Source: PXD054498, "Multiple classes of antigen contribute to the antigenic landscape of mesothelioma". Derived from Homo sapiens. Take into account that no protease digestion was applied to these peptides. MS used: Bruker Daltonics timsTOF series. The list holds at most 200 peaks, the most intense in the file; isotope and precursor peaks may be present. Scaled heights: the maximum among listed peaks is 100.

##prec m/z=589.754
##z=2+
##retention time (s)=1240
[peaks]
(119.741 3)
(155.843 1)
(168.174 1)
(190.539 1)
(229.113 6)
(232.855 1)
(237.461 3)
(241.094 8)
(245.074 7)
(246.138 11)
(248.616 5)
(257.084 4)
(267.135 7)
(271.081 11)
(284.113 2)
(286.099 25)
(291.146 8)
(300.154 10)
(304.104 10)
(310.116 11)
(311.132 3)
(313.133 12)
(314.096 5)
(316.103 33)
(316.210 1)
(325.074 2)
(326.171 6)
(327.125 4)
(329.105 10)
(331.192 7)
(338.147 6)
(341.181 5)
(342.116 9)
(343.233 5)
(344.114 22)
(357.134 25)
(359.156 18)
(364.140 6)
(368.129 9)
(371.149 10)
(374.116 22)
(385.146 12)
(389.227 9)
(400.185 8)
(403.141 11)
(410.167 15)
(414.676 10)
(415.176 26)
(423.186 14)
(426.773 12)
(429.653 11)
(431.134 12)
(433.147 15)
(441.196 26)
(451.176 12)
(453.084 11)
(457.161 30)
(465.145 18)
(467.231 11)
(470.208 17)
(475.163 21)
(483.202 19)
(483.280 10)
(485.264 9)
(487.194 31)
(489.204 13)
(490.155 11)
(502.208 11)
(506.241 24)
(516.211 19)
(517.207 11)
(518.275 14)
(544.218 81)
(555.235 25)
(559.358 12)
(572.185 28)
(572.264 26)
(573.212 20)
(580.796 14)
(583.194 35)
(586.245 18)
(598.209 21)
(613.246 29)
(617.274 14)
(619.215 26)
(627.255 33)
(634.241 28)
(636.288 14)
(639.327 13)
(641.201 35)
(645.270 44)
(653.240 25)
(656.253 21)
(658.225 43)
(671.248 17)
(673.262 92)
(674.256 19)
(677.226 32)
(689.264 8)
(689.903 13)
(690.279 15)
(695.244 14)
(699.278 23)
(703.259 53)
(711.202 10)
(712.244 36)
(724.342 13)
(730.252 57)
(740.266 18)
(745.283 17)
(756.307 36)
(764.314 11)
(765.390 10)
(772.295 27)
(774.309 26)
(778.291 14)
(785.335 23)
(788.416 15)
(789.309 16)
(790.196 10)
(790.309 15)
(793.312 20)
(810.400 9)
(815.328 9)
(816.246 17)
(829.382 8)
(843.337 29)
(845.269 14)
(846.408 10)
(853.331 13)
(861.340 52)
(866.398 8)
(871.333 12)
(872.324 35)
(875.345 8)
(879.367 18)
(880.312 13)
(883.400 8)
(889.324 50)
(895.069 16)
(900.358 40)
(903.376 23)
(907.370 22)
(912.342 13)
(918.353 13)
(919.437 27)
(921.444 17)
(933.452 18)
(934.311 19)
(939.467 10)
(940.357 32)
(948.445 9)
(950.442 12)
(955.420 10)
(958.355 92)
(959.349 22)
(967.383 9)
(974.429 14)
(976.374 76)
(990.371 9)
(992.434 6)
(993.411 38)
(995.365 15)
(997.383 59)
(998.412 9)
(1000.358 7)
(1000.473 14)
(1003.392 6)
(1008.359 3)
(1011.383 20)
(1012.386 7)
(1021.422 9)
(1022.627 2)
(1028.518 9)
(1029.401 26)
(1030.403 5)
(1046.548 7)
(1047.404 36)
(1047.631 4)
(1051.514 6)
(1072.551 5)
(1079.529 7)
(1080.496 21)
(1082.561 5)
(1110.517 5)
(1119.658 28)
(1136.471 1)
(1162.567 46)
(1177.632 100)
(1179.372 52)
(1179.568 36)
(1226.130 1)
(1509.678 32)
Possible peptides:
1) GEIDEETDSAL (99%)
Formula: C47H75N11O24 | Calculated monoisotopic mass: 1177.4986 Da | Matched intensity: 25% | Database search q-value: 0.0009 | From protein: U6 snRNA-associated Sm-like protein LSm8 (LSM8, O95777) | Organism: Homo sapiens | Order not shown by the fragments: G1-E2
Labelled peaks:
958.355  b9-H2O
673.262  b6
544.218  b5
976.374  b9
861.340  y8-H2O
889.324  b8
645.270  a6
756.307  b7-H2O
1047.404  b10
487.194  int(EIDE)
1029.401  b10-H2O
415.176  b4
774.309  b7
506.241  y5
959.349  b9-H2O 13C
374.116  int(DEE)
475.163  int(DEET)
674.256  b6 13C
879.367  y8
433.147  int(ETDS)
974.429  y9-H2O
617.274  y6-H2O
871.333  b8-H2O
764.314  y7
300.154  b3
992.434  y9
1030.403  b10-H2O 13C